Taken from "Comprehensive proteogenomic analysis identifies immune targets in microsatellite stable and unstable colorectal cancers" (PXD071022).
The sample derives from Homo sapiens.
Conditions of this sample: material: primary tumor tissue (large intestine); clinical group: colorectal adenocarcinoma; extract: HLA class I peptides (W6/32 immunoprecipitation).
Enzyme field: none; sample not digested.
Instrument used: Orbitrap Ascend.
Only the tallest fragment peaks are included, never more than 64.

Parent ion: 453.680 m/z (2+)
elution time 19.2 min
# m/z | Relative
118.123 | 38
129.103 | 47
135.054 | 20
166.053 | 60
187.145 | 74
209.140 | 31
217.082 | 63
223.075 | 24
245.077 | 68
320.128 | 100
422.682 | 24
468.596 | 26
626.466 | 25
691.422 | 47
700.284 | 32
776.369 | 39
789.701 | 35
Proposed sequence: DEVENPGM[+15.9949]
Confidence: firm
Molecular formula: C35H55N9O17S; Monoisotopic mass: 905.3437 Da; Intensity explained: 42%; Backbone bonds with an ion: 4 of 7; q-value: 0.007; Precursor neutral mass: 905.345 Da; Residues whose order the peaks leave open: D1-E2, V3-N5
Peak annotations: 320.128 -> y3; 245.077 -> b2; 217.082 -> a2; 166.053 -> y1; 223.075 -> y2